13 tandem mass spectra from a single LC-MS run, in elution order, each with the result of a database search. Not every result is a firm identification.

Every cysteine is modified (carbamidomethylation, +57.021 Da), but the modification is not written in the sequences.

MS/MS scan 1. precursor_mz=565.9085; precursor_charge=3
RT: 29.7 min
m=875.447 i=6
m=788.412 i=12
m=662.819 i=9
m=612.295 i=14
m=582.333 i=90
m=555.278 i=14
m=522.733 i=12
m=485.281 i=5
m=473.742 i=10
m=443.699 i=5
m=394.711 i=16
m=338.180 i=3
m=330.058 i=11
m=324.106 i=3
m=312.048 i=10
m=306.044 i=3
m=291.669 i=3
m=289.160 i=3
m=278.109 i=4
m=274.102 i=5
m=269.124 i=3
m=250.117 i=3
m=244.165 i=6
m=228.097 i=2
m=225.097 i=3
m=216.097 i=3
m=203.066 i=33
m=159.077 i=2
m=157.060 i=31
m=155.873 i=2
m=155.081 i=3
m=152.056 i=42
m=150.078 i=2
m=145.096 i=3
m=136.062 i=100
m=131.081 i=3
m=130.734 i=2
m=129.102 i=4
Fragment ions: {"y(5)": 582.333, "b(2)": 203.066, "y(7)-98^2+": 394.711, "y(10)-98^2+": 555.278, "y(11)-98^2+": 612.295, "y(9)^2+": 522.733, "y(7)-98": 788.412, "y(9)-98^2+": 473.742, "y(12)-98^2+": 662.819, "y(8)-98": 875.447, "b(3)": 274.102, "y(7)^2+": 443.699, "y(4)": 485.281, "internal AS-28": 131.081, "y(2)": 289.160, "internal SH": 225.097, "internal TN": 216.097, "y(5)^2+": 291.669, "internal AS": 159.077}
Best match: SDATNYASHS[Phospho]PPVNR
Est. probability: 99%
Lower-ranked matches: none in contention
Modified residues: phosphorylation on S10
Precursor error: -0.8 ppm
Protein match: AMSH-like protease (STAMBPL1, Q96FJ0)
Position in protein: 233-247
Precursor neutral mass: 1694.704 Da
Residues the ladder does not order: S1-D2, T4-Y6, A7-S8, H9-S10, P12-V13, N14-R15

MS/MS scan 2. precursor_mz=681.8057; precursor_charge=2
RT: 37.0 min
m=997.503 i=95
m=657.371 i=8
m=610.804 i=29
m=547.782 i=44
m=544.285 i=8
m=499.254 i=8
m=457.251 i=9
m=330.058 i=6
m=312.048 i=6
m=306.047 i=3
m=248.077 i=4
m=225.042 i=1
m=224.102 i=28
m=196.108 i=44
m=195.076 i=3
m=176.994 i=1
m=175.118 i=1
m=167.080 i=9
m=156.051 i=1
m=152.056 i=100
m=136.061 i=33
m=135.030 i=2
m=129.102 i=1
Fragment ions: {"y(11)": 997.503, "y(12)^2+": 547.782, "y(5)": 457.251, "y(11)^2+": 499.254, "y(7)": 657.371, "y(6)": 544.285, "y(1)": 175.118}
Best match: TS[Phospho]PPGGELSPGAGR
Est. probability: 75%
Lower-ranked matches: T[Phospho]SPPGGELSPGAGR (prob. 15%)
The doubt is over which residue is modified.
Protein match: Forkhead box protein C2 (FOXC2, Q99958)
Position in protein: 280-293
Precursor neutral mass: 1361.597 Da

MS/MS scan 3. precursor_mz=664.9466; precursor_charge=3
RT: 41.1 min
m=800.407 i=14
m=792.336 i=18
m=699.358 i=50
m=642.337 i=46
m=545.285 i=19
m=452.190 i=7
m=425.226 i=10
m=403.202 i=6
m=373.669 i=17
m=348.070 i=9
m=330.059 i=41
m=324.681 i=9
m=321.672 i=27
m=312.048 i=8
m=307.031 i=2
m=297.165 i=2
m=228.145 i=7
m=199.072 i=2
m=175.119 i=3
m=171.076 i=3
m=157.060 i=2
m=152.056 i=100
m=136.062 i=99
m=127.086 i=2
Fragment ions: {"y(6)": 699.358, "y(5)": 642.337, "y(5)^2+": 321.672, "y(4)": 545.285, "b(7)-98": 792.336, "y(7)": 800.407, "b(4)-98": 425.226, "b(2)": 228.145, "y(1)": 175.119, "b(3)-98": 297.165}
Best match: RAS[Phospho]QSS[Phospho]LESSTGPPCIR
Est. probability: 40%
Lower-ranked matches: RAS[Phospho]QS[Phospho]SLESSTGPPCIR (prob. 35%); RAS[Phospho]QSSLES[Phospho]STGPPCIR (prob. 10%); RASQS[Phospho]S[Phospho]LESSTGPPCIR (prob. 5%)
The doubt is over which residue is modified.
Protein match: Regulating synaptic membrane exocytosis protein 1 (RIMS1, Q86UR5)
Position in protein: 1675-1691
Precursor neutral mass: 1991.818 Da

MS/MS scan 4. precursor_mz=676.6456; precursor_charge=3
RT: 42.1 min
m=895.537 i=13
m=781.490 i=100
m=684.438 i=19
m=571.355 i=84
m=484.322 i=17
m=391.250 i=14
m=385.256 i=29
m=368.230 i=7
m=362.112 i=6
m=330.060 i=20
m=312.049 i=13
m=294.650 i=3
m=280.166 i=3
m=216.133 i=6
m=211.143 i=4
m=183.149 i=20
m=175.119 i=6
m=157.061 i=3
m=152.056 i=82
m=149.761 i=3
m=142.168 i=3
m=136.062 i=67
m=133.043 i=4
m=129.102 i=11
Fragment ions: {"y(7)": 781.490, "y(5)": 571.355, "y(3)": 385.256, "internal PI-28": 183.149, "y(6)": 684.438, "y(4)": 484.322, "y(7)^2+": 391.250, "y(8)": 895.537, "y(3)-17": 368.230, "y(1)": 175.119, "internal SNC": 362.112, "b(2)": 216.133, "internal PI": 211.143, "imm C(cam)": 133.043}
Best match: SKS[Phospho]QSSSNCSNPISVPLR
Est. probability: 20%
Lower-ranked matches: SKSQS[Phospho]SSNCSNPISVPLR (prob. 20%); SKSQSSS[Phospho]NCSNPISVPLR (prob. 20%); SKSQSS[Phospho]SNCSNPISVPLR (prob. 15%)
The doubt is over which residue is modified.
Precursor neutral mass: 2026.915 Da

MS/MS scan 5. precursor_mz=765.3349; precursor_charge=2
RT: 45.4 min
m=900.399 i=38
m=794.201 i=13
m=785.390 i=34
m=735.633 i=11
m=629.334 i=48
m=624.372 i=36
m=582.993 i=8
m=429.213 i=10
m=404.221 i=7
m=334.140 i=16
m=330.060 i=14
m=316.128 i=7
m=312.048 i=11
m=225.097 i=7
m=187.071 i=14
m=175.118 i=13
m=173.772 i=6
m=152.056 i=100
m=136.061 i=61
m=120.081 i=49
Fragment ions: {"imm F": 120.081, "y(5)": 629.334, "b(9)-98": 900.399, "y(7)-98": 785.390, "b(3)": 334.140, "b(2)": 187.071, "y(1)": 175.118, "b(4)-18": 429.213, "b(3)-18": 316.128, "y(3)": 404.221}
Best match: EGFLAES[Phospho]SPQTQR
Est. probability: 55%
Lower-ranked matches: EGFLAESS[Phospho]PQTQR (prob. 40%)
The doubt is over which residue is modified.
Protein match: Ankyrin repeat and SAM domain-containing protein 3 (ANKS3, Q6ZW76)
Position in protein: 409-421
Precursor neutral mass: 1528.655 Da

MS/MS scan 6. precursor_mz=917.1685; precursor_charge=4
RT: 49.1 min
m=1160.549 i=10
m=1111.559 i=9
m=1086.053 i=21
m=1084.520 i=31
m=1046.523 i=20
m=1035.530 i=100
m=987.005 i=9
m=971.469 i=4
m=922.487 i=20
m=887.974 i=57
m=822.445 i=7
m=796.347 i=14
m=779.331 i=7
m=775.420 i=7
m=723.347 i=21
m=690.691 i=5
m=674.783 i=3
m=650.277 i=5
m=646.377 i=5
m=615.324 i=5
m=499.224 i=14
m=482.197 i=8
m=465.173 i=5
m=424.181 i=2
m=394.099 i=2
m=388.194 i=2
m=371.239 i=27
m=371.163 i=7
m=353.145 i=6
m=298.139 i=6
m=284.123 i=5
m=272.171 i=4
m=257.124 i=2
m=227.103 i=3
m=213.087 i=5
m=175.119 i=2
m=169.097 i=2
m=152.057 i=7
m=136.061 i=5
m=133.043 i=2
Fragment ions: {"y(19)-98^2+": 1035.530, "y(16)^2+": 887.974, "y(19)^2+": 1084.520, "y(3)": 371.239, "y(19)^3+": 723.347, "y(20)-98^2+": 1086.053, "y(17)-98^2+": 922.487, "b(5)": 499.224, "y(18)-98^2+": 987.005, "b(5)-17": 482.197, "y(8)": 822.445, "b(8)-17": 779.331, "y(14)^2+": 775.420, "b(4)": 371.163, "internal PAE": 298.139, "internal PDA": 284.123, "internal PD": 213.087, "y(12)^2+": 646.377, "y(17)^2+": 971.469, "y(2)": 272.171, "internal EP": 227.103, "internal PES[Phospho]": 394.099, "imm C(cam)": 133.043, "internal PA": 169.097, "b(3)": 257.124, "y(1)": 175.119}
Best match: AGQNQPAEPDASACTPES[Phospho]PQEELLSRPAPADVPR
Est. probability: 90%
Lower-ranked matches: none in contention
Modified residues: phosphorylation on S18
Precursor error: -0.4 ppm
Protein match: Junctional cadherin 5-associated protein (JCAD, Q9P266)
Position in protein: 1106-1139
Precursor neutral mass: 3664.645 Da
Residues the ladder does not order: A1-Q3, P6-T15, P16-E17, P19-Q20, L23-R26, P27-D31

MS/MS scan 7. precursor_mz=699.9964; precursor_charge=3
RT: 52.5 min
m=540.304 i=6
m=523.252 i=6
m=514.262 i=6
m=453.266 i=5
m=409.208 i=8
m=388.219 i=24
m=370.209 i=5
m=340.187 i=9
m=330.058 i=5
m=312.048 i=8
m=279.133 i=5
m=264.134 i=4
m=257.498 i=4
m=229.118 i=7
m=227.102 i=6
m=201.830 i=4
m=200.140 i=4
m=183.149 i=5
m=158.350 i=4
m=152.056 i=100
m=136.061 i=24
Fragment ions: {"y(4)": 388.219, "b(3)": 340.187, "b(5)": 540.304, "b(4)": 453.266, "y(4)-18": 370.209, "a(2)": 183.149}
Best match: IPEISIQDM[Oxidation]TAQVTS[Phospho]PSGK
Est. probability: 50%
Lower-ranked matches: IPEISIQDM[Oxidation]TAQVT[Phospho]SPSGK (prob. 5%)
The doubt is over which residue is modified.
Precursor neutral mass: 2096.967 Da

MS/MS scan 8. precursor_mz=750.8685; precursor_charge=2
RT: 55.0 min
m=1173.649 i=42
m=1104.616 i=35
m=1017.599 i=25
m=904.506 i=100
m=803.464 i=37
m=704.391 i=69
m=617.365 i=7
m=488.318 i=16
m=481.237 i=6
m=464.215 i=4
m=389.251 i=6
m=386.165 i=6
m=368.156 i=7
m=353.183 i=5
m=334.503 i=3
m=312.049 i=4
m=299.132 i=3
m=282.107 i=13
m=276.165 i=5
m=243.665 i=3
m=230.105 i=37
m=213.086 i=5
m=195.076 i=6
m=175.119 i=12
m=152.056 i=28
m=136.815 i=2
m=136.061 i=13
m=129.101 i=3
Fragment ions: {"y(8)": 904.506, "y(6)": 704.391, "y(11)-98": 1173.649, "y(7)": 803.464, "y(10)": 1104.616, "y(9)": 1017.599, "y(4)": 488.318, "y(1)": 175.119, "y(5)": 617.365, "b(4)-98": 386.165, "y(3)": 389.251, "b(2)-17": 213.086, "y(2)": 276.165, "b(3)-98": 299.132}
Best match: TQS[Phospho]SLTVSEVLTR
Est. probability: 90%
Lower-ranked matches: TQSS[Phospho]LTVSEVLTR (prob. 5%)
The doubt is over which residue is modified.
Modified residues: phosphorylation on S3
Precursor error: -0.5 ppm
Protein match: Leucine zipper protein 1 (LUZP1, Q86V48)
Position in protein: 993-1005
Precursor neutral mass: 1499.722 Da
Residues the ladder does not order: T1-S3

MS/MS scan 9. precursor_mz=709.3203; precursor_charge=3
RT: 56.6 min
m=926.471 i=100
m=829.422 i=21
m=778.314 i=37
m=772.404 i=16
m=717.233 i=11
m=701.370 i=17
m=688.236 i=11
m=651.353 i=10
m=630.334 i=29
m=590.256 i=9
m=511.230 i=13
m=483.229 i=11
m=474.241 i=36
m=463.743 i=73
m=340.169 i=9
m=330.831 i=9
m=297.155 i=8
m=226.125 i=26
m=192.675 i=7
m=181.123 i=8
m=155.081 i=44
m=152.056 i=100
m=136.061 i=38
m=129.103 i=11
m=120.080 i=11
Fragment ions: {"y(12)": 926.471, "y(12)^2+": 463.743, "internal PG": 155.081, "b(9)-98": 778.314, "y(6)": 474.241, "y(8)": 630.334, "y(11)": 829.422, "y(9)": 701.370, "y(10)": 772.404, "internal PPGMGA": 511.230, "b(7)": 688.236, "b(7)-98": 590.256, "internal PGAA": 297.155}
Best match: [Gln->pyro-Glu]-QSGT[Phospho]PPGMGAPGVPGAAGVGGAGGR
Est. probability: 70%
Lower-ranked matches: [Gln->pyro-Glu]-QS[Phospho]GTPPGMGAPGVPGAAGVGGAGGR (prob. 20%)
The doubt is over which residue is modified.
Protein match: RAB11-binding protein RELCH (RELCH, Q9P260)
Position in protein: 140-164
Precursor neutral mass: 2124.939 Da

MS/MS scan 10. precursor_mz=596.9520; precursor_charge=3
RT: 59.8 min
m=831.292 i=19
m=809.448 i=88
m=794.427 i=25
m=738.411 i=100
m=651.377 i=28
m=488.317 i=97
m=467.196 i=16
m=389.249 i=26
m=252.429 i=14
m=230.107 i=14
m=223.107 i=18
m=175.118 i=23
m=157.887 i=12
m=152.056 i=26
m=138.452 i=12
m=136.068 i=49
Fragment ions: {"y(6)": 738.411, "y(4)": 488.317, "y(7)": 809.448, "y(5)": 651.377, "y(3)": 389.249, "y(1)": 175.118}
Best match: S[Phospho]PTPESSTIASYVTLR
Est. probability: 45%
Lower-ranked matches: SPT[Phospho]PESSTIASYVTLR (prob. 20%); SPTPESS[Phospho]TIASYVTLR (prob. 10%); SPTPES[Phospho]STIASYVTLR (prob. 10%)
The doubt is over which residue is modified.
Protein match: Pleckstrin homology domain-containing family A member 5 (PLEKHA5, Q9HAU0)
Position in protein: 855-870
Precursor neutral mass: 1787.834 Da

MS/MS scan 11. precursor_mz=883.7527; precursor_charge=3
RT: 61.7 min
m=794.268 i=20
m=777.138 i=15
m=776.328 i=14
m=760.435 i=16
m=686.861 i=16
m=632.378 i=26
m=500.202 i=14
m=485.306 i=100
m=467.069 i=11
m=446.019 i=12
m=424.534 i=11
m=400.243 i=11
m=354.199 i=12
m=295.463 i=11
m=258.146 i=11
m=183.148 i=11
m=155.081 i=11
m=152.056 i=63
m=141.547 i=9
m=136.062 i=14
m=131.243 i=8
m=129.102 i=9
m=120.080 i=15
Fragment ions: {"y(4)": 485.306, "y(5)": 632.378, "y(12)^2+": 686.861, "y(6)": 760.435, "imm F": 120.080, "internal PGTED": 500.202, "internal PG": 155.081, "y(2)-17": 258.146, "y(1)-18": 129.102}
Best match: NTPS[Phospho]PDVTLGTNPGTEDIQFPIQK
Est. probability: 30%
Lower-ranked matches: NT[Phospho]PSPDVTLGTNPGTEDIQFPIQK (prob. 15%)
The doubt is over which residue is modified.
Precursor neutral mass: 2648.236 Da

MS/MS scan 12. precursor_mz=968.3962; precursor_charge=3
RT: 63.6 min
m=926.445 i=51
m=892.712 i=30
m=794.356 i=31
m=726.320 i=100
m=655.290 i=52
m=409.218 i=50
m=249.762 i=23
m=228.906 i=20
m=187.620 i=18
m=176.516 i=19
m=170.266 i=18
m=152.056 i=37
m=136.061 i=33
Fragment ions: {"y(6)": 726.320, "y(5)": 655.290, "y(8)": 926.445, "y(3)": 409.218}
Best match: SEQSSM[Oxidation]SIEFGQES[Phospho]PEQSLAMDFSR
Est. probability: 30%
Lower-ranked matches: S[Phospho]EQSSM[Oxidation]SIEFGQESPEQSLAMDFSR (prob. 10%); SEQS[Phospho]SM[Oxidation]SIEFGQESPEQSLAMDFSR (prob. 5%); SEQSS[Phospho]M[Oxidation]SIEFGQESPEQSLAMDFSR (prob. 5%)
The doubt is over which residue is modified.
Precursor neutral mass: 2902.167 Da

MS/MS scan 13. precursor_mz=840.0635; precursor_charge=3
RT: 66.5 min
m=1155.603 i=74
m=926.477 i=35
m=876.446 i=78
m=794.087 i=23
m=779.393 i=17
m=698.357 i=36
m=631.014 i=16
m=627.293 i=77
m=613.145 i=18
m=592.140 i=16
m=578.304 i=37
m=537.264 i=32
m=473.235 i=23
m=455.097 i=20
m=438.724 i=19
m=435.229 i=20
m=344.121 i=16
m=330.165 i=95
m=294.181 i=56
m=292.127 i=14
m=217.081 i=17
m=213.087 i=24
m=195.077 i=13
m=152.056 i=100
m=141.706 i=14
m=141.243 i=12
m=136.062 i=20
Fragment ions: {"b(3)": 330.165, "y(7)": 876.446, "y(10)^2+": 627.293, "y(10)-98": 1155.603, "y(2)": 294.181, "y(10)-98^2+": 578.304, "y(4)": 537.264, "internal PD": 213.087, "y(8)-98^2+": 473.235, "y(7)^2+": 438.724, "b(2)": 217.081, "y(6)": 779.393, "internal NDN": 344.121}
Best match: TDLLVNDNPDPAPLS[Phospho]PELQDFK
Est. probability: 90%
Lower-ranked matches: none in contention
Modified residues: phosphorylation on S15
Precursor error: +0.4 ppm
Protein match: Zinc finger transcription factor Trps1 (TRPS1, Q9UHF7)
Position in protein: 202-223
Precursor neutral mass: 2517.169 Da
Residues the ladder does not order: T1-D2, L4-A12, P13-S15, E17-L18, Q19-D20, F21-K22

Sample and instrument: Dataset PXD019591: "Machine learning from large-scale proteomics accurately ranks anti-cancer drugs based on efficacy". This one is from Homo sapiens. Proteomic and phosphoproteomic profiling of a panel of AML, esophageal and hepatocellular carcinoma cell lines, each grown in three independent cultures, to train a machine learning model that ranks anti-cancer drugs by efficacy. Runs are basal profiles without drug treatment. Enzyme: trypsin. Data were collected on Q Exactive Plus.